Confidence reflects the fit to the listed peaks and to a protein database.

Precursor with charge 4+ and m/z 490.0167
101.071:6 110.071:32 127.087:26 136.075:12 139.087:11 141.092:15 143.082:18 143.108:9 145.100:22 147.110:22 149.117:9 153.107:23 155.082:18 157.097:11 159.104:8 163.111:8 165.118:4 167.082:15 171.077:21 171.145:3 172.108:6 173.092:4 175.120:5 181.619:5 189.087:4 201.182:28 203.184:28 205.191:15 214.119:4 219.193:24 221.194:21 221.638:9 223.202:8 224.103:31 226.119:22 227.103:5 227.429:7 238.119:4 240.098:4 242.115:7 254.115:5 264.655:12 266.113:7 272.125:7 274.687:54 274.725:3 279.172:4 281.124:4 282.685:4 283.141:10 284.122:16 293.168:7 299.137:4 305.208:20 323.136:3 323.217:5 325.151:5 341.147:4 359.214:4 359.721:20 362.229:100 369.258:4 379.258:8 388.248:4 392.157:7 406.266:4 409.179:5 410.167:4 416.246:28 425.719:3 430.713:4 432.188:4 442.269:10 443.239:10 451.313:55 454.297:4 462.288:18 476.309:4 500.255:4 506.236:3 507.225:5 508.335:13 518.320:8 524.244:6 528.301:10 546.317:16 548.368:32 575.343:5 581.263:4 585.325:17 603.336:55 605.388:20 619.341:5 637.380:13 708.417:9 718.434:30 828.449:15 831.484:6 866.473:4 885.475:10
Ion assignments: 451.313: y1 +K[+304.2054], 548.368: y2 +P, 274.687: y2(2+), 605.388: y3 +G, 718.434: y4 +P[+15.9949], 359.721: y4(2+), 831.484: y5 +P[+15.9949], 416.246: y5(2+), 362.229: b1 +[+304.2054]-G, 546.317: b3 +PS, 603.336: b4 +G, 828.449: b6 +PQ, 885.475: b7 +G, 528.301: b3-H2O, 585.325: b4-H2O, 518.320: a3, 575.343: a4, 284.122: internal GP[+15.9949]P[+15.9949], 524.244: internal PSGPQG, 101.071: Imm-Q, 305.208: intact tag
Hits:
1. [+304.2054]-GPSGPQGPSGP[+15.9949]P[+15.9949]GPK[+304.2054] (0.85)
Formula: C71[13C]14H137N23[15N]2O27
Monoisotopic mass: 1956.0526 Da
Precursor neutral mass: 1956.038 Da
Stretches of unproven order: P2-S3, P5-Q6, P8-G10

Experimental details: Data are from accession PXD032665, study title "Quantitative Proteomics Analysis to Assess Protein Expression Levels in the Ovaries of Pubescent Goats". Species of origin: Capra hircus. The sample: strain: Anhui white goat; material: ovary; itraq mix: prepubertal and pubertal ovaries. The proteins underwent trypsin digestion. The instrument used was Q Exactive HF.